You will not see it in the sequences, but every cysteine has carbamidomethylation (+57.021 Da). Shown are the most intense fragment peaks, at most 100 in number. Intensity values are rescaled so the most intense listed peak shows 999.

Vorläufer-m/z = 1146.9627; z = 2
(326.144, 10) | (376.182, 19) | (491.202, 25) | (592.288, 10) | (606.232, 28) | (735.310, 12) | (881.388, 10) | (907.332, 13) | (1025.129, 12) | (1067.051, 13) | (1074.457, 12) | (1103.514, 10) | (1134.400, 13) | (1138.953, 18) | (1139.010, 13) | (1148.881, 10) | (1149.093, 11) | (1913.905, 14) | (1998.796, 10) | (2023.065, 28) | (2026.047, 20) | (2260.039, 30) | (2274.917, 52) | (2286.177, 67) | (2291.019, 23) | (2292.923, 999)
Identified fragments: y5 606.23, y4 491.20, y3 376.18, y7 907.33, b6 735.31, y17 1998.80
Call: FFTSHN(+0.98)GMQFSTWDN(+0.98)DNDK
Reliability: 80%

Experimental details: This sample is of Homo sapiens origin. Peptides were produced with trypsin as the protease. The experiment used timsTOF Pro as its mass spectrometer. Processing: isotope clusters collapsed and converted to charge 1; other peaks left as measured.